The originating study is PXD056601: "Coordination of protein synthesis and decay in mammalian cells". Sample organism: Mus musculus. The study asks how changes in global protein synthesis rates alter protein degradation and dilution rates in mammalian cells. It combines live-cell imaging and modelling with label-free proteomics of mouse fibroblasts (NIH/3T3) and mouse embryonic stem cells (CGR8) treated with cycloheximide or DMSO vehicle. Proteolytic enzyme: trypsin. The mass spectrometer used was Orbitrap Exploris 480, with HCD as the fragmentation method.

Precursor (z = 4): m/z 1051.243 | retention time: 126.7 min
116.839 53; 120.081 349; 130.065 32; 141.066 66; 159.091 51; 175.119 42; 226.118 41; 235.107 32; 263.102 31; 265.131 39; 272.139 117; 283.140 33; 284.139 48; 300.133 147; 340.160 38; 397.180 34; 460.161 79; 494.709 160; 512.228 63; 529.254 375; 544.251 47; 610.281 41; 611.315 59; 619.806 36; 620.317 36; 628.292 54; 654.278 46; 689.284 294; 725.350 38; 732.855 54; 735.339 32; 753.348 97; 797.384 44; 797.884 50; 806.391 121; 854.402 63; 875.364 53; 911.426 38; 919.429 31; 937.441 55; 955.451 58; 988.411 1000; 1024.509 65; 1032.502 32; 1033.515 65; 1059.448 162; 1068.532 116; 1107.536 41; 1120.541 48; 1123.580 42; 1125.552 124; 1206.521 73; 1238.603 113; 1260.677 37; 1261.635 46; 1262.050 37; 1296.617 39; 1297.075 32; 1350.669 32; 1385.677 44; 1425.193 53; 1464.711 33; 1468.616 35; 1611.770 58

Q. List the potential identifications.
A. ESVNSHVTTLGPQNFPASDKEPWLVDFFAP[+15.9949]WC[+57.0215]PPC[+57.0215]R (confidence 0.90)

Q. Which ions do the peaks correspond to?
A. 120.081 F immonium, 159.091 W immonium, 175.119 y1, 226.118 int(PQ), 235.107 int(DF-CO), 263.102 int(DF), 265.131 y4++, 272.139 int(P[+15.9949]W-CO), 283.140 int(GPQ), 284.139 int(PW), 300.133 int(P[+15.9949]W), 340.160 int(PQN), 397.180 int(GPQN), 460.161 int(P[+15.9949]WC[+57.0215]), 494.709 y7++, 512.228 y4-NH3, 529.254 y4, 611.315 int(PWLVD), 628.292 int(PASDKE), 654.278 b6, 689.284 y5, 732.855 b14++, 735.339 b7-H2O, 753.348 b7, 797.384 b15-H2O++, 797.884 b15-NH3++, 806.391 b15++, 854.402 b8, 875.364 y6, 937.441 b9-H2O, 955.451 b9, 988.411 y7, 1059.448 y8, 1068.532 b10, 1107.536 b11-H2O, 1125.552 b11, 1206.521 y9, 1350.669 b13, 1425.193 b26++, 1464.711 b14, 1468.616 y11, 1611.770 b15

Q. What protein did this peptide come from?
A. DnaJ homolog subfamily C member 10 (Dnajc10, Q9DC23), residues 449 to 484.

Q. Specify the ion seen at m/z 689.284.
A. The ion observed at m/z 689.284 is y5. It represents the last 5 residues (CPPCR), charge 1+.